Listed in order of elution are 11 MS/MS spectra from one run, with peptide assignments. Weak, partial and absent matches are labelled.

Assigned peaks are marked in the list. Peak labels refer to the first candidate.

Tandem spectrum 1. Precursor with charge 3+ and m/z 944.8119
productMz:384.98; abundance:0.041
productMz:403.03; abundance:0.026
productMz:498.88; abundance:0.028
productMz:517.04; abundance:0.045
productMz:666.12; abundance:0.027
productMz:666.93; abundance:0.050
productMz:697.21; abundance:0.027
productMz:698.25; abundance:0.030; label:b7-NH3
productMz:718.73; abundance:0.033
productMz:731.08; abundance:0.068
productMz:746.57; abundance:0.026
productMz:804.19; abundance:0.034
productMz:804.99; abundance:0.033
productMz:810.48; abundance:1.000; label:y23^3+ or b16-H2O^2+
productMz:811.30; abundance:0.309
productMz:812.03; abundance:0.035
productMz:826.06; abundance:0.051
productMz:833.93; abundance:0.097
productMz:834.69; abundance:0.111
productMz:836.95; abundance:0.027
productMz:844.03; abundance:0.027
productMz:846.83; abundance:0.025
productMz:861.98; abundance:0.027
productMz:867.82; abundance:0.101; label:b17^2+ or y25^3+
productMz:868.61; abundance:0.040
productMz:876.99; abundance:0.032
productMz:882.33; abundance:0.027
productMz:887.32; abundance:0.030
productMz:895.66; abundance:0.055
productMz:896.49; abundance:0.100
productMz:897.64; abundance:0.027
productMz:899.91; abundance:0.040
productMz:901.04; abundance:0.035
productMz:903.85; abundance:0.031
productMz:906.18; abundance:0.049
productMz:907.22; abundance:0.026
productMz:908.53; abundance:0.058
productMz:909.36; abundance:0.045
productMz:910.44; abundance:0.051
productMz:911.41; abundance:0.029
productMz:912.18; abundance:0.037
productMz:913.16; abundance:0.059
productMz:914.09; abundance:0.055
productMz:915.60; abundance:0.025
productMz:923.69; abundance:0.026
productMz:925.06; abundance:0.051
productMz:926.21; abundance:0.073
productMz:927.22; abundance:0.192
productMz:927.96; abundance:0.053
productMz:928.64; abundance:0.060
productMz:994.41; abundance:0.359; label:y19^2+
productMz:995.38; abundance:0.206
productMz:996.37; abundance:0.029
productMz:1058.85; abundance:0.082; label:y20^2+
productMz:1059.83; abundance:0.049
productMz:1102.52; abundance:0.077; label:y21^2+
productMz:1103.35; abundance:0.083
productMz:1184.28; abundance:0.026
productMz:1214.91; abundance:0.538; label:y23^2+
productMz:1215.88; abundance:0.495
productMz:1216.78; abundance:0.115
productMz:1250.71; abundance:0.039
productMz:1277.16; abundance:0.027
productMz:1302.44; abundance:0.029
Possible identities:
1) TETAPQSEPQAQAVAQPKPEVNSAPQK as its M+1 isotope (probable)

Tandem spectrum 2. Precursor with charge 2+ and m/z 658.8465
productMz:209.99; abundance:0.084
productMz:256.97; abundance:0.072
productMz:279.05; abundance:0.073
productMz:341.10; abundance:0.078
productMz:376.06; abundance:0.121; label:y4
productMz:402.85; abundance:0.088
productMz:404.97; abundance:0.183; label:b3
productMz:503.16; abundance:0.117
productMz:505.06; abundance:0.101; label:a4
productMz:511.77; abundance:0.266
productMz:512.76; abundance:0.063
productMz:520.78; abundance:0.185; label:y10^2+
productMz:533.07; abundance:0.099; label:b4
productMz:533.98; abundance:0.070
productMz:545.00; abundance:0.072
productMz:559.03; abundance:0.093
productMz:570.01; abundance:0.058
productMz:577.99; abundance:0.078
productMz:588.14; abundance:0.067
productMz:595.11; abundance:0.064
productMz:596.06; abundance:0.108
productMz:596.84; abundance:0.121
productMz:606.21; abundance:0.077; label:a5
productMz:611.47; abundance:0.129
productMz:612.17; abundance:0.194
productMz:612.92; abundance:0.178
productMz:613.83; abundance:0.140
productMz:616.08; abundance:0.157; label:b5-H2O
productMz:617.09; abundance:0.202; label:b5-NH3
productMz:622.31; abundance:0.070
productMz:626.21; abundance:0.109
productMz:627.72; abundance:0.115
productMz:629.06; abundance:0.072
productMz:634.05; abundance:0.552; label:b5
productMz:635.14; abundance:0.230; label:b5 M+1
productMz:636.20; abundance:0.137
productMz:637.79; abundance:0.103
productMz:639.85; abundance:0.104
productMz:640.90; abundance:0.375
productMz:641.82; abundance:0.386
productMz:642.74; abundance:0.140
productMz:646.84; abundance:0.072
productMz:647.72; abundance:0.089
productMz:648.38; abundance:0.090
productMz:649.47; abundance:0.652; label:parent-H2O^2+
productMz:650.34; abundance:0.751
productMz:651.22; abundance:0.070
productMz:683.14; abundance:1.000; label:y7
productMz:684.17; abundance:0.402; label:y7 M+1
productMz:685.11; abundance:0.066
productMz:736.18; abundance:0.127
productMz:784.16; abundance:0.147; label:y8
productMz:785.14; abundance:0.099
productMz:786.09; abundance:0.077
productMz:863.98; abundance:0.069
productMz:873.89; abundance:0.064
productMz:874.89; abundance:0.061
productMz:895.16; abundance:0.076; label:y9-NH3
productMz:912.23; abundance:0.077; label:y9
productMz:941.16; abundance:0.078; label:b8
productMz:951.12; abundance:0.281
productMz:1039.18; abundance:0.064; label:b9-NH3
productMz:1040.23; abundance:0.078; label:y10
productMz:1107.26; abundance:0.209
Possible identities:
1) YLQQTPPLN(deam)GGK (uncertain)

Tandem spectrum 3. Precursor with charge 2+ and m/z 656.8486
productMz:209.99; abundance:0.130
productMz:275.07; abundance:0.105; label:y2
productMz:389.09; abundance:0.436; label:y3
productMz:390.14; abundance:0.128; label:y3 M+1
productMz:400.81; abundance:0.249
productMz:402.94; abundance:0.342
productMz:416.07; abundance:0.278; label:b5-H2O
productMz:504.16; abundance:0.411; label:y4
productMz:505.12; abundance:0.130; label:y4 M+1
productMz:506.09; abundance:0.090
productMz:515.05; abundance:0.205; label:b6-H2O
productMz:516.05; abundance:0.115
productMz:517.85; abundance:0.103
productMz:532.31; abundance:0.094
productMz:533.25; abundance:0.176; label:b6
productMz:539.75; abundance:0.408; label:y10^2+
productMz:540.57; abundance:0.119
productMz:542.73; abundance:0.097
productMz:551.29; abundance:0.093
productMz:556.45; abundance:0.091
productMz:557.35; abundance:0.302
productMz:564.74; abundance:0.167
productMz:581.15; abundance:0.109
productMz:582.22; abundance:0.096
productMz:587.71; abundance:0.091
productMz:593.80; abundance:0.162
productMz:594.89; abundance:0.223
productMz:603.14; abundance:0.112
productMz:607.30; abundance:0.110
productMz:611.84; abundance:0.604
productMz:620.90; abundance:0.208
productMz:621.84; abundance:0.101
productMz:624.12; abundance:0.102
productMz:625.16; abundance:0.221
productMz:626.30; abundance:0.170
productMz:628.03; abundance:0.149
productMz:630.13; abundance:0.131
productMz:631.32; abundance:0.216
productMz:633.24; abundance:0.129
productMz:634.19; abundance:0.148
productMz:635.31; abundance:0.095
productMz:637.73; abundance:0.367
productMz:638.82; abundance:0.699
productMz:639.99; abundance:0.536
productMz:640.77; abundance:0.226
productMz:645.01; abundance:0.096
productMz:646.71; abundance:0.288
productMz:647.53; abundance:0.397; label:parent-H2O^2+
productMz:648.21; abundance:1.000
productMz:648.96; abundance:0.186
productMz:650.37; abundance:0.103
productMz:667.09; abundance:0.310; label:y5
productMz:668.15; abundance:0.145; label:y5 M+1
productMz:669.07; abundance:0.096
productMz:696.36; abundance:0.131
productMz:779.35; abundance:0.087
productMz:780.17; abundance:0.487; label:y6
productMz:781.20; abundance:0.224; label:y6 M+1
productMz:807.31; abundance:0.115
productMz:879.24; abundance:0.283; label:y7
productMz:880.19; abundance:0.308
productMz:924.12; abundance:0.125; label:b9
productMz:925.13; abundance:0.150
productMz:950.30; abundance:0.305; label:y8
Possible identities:
1) SFGAAVIYN(deam)NKK (favoured)
2) SFGAAVIYNN(deam)KK (outside chance)

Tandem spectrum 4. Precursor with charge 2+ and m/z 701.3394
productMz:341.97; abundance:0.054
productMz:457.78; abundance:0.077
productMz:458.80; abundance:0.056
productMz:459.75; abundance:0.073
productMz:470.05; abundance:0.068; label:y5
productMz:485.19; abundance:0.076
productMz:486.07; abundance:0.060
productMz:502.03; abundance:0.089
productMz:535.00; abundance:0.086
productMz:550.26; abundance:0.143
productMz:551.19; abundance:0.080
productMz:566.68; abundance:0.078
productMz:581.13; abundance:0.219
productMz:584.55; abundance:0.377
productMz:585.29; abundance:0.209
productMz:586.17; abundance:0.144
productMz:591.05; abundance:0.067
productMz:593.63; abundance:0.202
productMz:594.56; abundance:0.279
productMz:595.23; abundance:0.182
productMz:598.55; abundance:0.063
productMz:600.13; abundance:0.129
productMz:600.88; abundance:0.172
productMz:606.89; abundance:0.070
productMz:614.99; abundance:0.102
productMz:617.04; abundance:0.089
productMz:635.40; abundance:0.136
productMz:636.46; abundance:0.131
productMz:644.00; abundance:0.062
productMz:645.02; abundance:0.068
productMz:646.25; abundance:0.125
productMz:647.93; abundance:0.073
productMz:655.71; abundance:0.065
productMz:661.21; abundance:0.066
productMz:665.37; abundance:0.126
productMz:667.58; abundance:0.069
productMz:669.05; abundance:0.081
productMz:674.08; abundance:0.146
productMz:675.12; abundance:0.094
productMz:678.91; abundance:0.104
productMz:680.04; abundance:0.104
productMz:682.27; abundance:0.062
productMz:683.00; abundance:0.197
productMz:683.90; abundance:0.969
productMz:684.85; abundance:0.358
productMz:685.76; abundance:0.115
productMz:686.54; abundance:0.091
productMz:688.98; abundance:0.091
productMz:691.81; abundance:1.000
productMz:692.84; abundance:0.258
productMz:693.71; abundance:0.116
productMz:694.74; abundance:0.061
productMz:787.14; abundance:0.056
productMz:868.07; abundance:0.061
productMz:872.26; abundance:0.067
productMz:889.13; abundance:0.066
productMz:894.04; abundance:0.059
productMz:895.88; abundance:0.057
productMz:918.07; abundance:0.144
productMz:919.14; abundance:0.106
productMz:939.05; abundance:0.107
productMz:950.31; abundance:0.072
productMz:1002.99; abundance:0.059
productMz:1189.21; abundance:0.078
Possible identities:
1) NVQGSEGLFAVSGH (uncertain)

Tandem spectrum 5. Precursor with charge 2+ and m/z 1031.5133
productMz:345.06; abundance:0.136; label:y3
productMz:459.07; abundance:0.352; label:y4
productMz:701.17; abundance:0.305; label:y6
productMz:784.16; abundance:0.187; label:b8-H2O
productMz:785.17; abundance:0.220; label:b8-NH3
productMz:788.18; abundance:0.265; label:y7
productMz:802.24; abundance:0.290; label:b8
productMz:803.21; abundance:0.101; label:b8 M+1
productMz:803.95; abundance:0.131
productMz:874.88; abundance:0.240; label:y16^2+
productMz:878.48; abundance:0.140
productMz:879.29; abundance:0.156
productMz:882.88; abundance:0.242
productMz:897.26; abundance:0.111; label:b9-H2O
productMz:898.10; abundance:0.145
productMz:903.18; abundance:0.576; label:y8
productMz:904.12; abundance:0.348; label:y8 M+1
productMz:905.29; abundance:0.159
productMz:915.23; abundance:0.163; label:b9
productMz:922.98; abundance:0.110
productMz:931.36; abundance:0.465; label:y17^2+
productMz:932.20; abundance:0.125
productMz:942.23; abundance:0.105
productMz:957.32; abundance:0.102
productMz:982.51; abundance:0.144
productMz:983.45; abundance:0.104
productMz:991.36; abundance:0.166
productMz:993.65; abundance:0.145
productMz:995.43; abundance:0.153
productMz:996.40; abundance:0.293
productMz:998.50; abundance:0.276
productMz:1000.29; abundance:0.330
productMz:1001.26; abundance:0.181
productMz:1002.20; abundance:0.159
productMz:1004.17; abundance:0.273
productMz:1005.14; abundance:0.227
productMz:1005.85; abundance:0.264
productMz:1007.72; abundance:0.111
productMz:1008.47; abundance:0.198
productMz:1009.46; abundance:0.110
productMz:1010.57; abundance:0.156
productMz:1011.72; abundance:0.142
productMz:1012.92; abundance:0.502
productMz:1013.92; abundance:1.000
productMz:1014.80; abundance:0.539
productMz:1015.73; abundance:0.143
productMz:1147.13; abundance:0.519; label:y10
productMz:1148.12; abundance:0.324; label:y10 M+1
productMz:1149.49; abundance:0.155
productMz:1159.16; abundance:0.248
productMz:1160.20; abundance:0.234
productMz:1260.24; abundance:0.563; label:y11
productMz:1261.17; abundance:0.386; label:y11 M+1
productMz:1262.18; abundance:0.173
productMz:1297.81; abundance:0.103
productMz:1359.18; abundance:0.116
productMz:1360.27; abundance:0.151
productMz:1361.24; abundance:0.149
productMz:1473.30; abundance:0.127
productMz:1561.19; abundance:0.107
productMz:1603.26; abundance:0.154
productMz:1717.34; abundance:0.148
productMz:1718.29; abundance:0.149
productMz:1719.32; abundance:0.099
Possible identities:
1) TVLTSSNVLDEN(deam)SLENPTK (probable)

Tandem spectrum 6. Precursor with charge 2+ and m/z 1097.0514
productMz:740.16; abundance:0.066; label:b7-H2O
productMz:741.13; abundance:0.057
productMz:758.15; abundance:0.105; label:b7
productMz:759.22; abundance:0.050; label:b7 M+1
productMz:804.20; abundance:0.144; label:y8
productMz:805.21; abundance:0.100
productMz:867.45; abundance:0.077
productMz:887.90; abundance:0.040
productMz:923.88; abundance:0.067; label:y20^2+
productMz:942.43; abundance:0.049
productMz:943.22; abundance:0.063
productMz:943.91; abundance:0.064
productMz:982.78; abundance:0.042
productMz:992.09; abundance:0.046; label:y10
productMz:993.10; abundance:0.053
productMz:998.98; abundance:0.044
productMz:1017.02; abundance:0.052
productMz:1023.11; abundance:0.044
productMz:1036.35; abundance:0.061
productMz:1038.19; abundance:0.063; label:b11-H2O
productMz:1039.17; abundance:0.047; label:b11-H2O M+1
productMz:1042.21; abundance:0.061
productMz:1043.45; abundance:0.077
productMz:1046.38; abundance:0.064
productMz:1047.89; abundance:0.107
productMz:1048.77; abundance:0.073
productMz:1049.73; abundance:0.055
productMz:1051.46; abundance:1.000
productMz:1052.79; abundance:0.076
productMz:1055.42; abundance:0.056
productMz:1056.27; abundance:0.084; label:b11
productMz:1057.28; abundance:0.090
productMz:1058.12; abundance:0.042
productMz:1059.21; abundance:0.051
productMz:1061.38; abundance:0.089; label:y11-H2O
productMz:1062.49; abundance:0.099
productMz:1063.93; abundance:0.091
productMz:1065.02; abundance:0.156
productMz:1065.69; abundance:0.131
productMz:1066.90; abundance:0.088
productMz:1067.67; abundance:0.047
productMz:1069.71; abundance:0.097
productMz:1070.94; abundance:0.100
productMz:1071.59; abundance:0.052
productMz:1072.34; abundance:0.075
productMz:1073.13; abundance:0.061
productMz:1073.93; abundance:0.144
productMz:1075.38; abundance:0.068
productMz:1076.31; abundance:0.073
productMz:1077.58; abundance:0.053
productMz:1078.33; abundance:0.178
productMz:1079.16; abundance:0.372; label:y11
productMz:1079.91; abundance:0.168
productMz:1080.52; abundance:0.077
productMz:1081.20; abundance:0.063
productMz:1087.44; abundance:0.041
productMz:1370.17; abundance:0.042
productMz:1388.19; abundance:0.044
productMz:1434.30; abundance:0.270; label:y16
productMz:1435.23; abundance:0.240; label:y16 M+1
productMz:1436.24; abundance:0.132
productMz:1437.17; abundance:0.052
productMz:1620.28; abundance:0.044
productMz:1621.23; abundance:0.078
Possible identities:
1) MTLLLGEPGSGGSSTPSM(ox)VGAVK as its M+1 isotope (favoured)

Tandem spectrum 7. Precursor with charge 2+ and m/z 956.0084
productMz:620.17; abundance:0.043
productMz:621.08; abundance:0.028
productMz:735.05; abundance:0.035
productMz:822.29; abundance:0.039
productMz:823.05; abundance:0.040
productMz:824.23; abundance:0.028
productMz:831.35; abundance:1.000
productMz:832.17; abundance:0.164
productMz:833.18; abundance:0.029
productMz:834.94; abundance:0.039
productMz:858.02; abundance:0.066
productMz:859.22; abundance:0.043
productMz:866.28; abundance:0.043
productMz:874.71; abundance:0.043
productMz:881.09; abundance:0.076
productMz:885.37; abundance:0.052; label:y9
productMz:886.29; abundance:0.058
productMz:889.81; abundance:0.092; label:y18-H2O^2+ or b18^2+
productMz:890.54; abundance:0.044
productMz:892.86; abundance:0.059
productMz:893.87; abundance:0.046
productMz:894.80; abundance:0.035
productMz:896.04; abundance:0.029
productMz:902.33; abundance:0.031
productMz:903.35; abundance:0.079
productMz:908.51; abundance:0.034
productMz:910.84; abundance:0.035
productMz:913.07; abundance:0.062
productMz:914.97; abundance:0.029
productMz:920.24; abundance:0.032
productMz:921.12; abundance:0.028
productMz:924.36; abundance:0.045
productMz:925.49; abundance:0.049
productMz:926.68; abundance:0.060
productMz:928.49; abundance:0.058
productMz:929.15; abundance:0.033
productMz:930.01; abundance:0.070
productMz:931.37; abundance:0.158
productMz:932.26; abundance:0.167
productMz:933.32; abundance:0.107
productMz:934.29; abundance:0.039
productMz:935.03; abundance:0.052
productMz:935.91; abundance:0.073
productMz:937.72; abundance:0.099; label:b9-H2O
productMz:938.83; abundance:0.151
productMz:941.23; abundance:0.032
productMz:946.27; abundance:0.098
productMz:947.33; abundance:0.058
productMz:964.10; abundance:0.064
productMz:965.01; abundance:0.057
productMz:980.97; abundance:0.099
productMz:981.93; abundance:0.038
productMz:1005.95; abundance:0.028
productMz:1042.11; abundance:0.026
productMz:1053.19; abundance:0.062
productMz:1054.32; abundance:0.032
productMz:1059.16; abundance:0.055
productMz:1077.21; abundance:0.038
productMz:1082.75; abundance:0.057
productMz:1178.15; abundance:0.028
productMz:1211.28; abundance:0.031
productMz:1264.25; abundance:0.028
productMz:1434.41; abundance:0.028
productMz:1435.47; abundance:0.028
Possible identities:
1) DKITELGTPAPVLVSEGAN (outside chance)

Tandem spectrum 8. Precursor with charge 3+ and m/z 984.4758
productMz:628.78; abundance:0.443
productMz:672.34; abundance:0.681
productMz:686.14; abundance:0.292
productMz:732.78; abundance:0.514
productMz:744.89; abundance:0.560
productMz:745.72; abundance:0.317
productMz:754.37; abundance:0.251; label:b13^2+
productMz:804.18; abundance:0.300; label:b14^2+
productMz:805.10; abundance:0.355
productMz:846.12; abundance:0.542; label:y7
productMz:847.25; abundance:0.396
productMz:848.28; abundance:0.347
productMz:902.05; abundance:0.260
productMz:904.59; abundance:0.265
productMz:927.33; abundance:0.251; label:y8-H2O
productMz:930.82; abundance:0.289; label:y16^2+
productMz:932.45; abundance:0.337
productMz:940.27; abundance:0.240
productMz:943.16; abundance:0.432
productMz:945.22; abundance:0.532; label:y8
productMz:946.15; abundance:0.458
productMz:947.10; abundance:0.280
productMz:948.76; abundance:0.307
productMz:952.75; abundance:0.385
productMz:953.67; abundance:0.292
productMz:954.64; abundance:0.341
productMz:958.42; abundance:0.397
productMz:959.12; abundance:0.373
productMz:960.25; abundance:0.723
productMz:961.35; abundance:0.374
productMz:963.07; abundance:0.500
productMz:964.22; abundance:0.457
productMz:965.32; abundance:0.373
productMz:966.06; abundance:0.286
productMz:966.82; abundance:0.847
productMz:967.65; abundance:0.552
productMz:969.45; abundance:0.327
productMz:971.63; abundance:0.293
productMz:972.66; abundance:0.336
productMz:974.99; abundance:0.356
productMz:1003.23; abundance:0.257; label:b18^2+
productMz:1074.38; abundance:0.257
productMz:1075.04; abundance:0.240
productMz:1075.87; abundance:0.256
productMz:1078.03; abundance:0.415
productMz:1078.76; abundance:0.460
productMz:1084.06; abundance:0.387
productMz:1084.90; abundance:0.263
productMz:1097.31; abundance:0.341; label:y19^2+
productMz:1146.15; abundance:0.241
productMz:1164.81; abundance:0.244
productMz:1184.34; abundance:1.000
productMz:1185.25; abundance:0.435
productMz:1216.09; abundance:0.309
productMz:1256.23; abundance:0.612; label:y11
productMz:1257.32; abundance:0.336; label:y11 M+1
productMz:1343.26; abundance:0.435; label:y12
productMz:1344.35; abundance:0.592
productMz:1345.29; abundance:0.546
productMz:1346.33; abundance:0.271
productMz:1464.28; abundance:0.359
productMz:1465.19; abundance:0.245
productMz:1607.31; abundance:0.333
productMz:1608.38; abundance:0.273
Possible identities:
1) QATLETLGYLC(cam)EEVSPDVVDQDQVNK as its M+1 isotope (uncertain)

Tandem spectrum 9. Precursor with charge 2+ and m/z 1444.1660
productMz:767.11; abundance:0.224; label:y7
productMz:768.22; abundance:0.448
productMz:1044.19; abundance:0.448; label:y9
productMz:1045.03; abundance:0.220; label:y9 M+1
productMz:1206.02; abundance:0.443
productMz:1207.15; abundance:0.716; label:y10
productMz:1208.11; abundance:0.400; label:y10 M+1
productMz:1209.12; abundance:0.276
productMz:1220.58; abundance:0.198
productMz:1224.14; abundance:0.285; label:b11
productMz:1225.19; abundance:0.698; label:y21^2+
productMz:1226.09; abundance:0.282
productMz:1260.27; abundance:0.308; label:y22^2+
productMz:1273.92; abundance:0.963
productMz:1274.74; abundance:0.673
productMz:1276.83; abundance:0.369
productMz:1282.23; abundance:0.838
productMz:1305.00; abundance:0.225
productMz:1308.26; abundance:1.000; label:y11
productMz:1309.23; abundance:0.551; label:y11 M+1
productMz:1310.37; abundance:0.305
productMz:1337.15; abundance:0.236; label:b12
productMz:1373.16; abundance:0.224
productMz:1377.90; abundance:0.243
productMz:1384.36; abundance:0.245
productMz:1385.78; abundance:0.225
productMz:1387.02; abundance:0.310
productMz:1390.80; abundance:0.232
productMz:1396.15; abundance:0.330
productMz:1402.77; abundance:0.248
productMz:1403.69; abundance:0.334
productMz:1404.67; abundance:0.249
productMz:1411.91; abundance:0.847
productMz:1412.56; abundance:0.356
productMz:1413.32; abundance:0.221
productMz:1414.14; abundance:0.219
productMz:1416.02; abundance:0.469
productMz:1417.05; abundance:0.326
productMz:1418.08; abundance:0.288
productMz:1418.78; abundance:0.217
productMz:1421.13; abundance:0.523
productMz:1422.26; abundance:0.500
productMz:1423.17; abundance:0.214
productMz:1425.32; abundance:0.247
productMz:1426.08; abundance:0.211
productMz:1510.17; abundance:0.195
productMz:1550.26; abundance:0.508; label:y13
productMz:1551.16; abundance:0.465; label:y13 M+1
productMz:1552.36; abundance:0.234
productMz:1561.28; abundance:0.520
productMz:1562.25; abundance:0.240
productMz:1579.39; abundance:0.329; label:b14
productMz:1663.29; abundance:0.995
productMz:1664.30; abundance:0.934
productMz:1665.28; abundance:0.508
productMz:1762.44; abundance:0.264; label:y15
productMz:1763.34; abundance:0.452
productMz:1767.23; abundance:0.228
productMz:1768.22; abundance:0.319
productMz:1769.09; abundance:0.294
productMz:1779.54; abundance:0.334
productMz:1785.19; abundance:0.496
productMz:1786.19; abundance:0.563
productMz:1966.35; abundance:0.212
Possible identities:
1) M(ox)GYAPEEETTVLELTYNYGVAEYTK (probable)

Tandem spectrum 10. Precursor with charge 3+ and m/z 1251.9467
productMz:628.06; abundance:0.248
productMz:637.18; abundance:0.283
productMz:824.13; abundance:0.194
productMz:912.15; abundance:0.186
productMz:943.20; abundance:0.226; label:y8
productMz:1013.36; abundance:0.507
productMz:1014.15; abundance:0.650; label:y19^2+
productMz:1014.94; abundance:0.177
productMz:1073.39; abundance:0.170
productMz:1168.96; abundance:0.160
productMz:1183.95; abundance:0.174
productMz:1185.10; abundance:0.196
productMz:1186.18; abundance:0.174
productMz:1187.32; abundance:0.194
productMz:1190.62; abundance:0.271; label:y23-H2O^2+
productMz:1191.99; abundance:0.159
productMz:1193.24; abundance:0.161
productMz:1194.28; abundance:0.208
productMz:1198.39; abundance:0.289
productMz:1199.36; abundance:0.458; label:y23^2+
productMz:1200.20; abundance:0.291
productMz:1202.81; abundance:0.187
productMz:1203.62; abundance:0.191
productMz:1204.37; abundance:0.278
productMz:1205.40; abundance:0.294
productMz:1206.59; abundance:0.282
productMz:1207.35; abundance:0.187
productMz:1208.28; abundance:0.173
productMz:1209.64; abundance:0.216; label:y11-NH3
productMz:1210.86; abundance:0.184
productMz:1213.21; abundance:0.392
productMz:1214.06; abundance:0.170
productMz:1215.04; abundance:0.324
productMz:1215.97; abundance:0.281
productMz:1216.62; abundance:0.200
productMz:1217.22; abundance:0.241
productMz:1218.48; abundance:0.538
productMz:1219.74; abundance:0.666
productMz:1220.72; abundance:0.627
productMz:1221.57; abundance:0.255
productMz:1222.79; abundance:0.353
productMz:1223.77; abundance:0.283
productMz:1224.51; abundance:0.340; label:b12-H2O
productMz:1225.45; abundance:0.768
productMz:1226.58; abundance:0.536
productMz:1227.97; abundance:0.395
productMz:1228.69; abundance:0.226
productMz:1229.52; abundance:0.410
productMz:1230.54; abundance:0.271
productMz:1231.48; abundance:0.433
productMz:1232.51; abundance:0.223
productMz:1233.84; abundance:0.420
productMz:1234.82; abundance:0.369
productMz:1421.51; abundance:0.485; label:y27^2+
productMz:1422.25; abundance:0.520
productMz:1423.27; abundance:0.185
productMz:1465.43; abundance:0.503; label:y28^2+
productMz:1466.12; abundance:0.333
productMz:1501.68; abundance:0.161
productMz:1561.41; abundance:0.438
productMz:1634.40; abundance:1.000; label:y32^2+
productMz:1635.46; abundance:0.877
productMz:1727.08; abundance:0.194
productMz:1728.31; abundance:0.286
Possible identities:
1) GEWLPGLASPAYLNGSLPGDN(deam)GFDPLGLAEDPENLR as its M+1 isotope (outside chance)
2) GEWLPGLASPAYLN(deam)GSLPGDNGFDPLGLAEDPENLR as its M+1 isotope (outside chance)
3) GEWLPGLASPAYLNGSLPGDNGFDPLGLAEDPENLR as its M+2 isotope (outside chance)

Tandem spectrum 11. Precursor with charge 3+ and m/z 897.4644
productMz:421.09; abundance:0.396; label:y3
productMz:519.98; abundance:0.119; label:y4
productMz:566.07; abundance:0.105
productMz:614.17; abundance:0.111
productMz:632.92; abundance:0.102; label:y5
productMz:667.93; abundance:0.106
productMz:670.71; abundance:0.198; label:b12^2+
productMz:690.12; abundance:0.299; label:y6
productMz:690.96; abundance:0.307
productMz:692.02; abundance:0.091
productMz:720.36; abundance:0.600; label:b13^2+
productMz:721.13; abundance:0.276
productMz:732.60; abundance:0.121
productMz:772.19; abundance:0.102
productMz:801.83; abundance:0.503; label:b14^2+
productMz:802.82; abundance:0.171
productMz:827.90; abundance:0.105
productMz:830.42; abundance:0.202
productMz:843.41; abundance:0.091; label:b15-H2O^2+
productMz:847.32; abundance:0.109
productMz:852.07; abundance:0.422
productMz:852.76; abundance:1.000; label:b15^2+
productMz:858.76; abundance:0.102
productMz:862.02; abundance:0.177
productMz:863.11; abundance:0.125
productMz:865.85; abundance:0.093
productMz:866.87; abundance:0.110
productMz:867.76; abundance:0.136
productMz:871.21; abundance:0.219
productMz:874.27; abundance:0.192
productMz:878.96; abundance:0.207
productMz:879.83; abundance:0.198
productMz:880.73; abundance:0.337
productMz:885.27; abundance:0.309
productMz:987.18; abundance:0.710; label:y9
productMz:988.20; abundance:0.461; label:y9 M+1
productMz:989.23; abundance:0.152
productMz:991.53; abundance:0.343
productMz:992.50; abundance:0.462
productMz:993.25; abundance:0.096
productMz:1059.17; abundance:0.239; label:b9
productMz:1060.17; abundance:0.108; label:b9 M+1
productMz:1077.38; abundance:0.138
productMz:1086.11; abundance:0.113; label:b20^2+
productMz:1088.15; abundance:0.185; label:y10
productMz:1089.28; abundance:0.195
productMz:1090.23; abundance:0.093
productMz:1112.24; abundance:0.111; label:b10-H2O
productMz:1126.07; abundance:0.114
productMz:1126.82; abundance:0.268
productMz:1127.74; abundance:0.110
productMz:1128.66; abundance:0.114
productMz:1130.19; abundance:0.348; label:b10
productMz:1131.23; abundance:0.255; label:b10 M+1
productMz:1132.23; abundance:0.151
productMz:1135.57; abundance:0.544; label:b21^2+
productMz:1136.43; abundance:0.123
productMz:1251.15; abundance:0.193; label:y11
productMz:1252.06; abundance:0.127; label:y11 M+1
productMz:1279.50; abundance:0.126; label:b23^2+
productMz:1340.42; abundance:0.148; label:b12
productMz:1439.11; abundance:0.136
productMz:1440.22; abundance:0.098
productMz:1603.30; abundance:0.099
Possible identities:
1) VLIDNIEDFAPIVYTPTVGLVC(cam)QN (probable)

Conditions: For digestion, trypsin was used. Note that fragmentation was by CID. Fragment tolerance: 0.5 m/z.